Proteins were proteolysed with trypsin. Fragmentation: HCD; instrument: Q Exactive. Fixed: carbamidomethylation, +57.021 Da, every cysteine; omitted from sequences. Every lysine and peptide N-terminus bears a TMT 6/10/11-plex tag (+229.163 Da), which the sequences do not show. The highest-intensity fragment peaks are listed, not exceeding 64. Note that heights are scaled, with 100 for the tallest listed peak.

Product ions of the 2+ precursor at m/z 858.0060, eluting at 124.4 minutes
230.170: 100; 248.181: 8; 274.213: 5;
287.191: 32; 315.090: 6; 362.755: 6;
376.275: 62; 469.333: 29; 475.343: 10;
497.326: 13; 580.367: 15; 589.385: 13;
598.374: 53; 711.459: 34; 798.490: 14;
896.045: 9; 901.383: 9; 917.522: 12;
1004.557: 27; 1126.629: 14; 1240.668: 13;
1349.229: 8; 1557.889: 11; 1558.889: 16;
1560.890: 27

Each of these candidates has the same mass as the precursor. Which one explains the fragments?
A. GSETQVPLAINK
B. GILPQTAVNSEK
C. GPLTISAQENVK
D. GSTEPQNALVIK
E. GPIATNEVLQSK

Answer: C
b and y ions matched: 2 for A, 2 for B, 12 for C, 2 for D and 3 for E.

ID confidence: 0.99
Matched peaks: 230.17 is intact tag, 287.19 is b1, 376.28 is y1, 469.33 is a3, 475.34 is y2, 497.33 is b3, 580.37 is b4-H2O, 589.39 is y3, 598.37 is b4, 711.46 is b5, 798.49 is b6, 917.52 is y6, 1004.56 is y7, 1126.63 is b9, 1240.67 is b10